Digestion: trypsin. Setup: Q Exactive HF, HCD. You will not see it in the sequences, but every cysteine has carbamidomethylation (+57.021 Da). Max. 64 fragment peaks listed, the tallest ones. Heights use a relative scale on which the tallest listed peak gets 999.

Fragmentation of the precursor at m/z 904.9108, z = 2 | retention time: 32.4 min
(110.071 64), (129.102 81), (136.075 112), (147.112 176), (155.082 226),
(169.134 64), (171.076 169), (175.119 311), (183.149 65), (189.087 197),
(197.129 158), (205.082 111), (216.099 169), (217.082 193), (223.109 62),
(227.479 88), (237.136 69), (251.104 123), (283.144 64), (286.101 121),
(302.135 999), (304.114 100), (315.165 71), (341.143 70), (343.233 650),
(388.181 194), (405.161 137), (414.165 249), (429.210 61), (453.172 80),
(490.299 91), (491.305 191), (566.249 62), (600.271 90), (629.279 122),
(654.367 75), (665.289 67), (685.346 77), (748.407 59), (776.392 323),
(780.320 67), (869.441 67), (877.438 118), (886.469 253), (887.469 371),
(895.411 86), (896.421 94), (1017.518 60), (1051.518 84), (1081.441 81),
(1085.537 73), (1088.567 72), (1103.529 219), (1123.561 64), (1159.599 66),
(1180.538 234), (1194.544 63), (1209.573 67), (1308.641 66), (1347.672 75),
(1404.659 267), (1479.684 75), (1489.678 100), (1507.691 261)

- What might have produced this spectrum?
  STDTPLLDAHEPTEPGE
Probability: 99%

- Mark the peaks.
  110.071 H immonium, 171.076 b2-H2O, 189.087 b2, 205.082 y2, 286.101 b3-H2O, 302.135 y3, 304.114 b3, 405.161 b4, 453.172 DAHE internal, 629.279 y6, 1051.518 b10, 1081.441 y10, 1180.538 b11, 1194.544 y11, 1404.659 y13, 1489.678 b14-H2O, 1507.691 b14

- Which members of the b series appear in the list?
  b2, b3, b4, b10, b11 and b14.

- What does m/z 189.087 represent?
  m/z 189.087 corresponds to b2, i.e. the first 2 residues (ST), charge 1+.

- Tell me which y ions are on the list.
  y2, y3, y6, y10, y11 and y13.